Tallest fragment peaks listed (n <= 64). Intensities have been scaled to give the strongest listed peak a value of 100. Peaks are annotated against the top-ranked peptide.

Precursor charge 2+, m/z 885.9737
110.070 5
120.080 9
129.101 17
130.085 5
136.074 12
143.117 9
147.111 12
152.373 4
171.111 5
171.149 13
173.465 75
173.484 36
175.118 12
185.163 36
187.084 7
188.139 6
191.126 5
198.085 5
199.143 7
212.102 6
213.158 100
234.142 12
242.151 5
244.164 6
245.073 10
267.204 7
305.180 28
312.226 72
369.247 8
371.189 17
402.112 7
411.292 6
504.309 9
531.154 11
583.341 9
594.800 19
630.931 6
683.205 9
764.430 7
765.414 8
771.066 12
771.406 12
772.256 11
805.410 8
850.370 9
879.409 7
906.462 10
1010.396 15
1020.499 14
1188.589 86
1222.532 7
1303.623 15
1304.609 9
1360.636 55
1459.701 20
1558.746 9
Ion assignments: {"y1 +K": 147.111, "y2 +S": 234.142, "y3 +A": 305.180, "y7": 805.410, "y8 +T": 906.462, "y9 +N": 1020.499, "y11 +PA": 1188.589, "y11(2+)": 594.800, "y12 +N[Deamidated]": 1303.623, "y13 +G": 1360.636, "y14 +V": 1459.701, "b2 +VL": 213.158, "b3 +V": 312.226, "b4 +V": 411.292, "b6 +GN[Deamidated]": 583.341, "y1-H2O": 129.101, "y1-NH3": 130.085, "a2": 185.163, "int. VV-CO": 171.149, "int. VV": 199.143, "int. LVVG": 369.247, "int. VVGN[Deamidated]": 371.189}
Proposed sequence: VLVVGN[Deamidated]PANTNC[Carbamidomethyl]LIASK (high, 99%)
PTMs: deamidation on N6 and carbamidomethylation on C12; Molecular formula: C76H131N21O25S; Intensity explained: 60%; Bond coverage: 11 of 16; Protein match: Malate dehydrogenase (ROHU_011259, A0A498LUN9); Location: 126-142; Order not fixed by the main ion series: V1-L2, P7-A8, N11-I14

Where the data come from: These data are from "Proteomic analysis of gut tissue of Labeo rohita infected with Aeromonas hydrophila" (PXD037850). Sample species: Labeo rohita. The enzyme used for digestion was trypsin. Instrument and fragmentation method: Orbitrap Fusion, HCD.